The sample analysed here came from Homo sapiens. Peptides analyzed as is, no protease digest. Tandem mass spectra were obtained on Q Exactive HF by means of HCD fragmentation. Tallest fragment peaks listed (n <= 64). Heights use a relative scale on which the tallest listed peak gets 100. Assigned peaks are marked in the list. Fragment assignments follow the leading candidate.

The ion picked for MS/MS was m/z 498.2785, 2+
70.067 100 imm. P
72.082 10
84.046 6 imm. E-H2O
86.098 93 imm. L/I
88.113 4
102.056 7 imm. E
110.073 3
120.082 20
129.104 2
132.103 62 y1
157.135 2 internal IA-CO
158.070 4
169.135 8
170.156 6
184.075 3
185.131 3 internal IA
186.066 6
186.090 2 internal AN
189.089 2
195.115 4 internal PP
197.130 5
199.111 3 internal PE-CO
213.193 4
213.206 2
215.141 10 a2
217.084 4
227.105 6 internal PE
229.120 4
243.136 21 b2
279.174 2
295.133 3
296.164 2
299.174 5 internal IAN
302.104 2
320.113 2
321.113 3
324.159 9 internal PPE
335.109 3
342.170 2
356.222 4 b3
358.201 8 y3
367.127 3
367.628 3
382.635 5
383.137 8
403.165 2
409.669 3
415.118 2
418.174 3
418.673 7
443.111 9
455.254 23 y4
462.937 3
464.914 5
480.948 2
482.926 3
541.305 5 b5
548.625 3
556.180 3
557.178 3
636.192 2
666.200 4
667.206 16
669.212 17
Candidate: LEIANPPEL [99%]
Molecular formula: C45H74N10O15 | Precursor mass error: +9.0 ppm | Bond coverage: 5 of 8 | Observed mass: 994.542 Da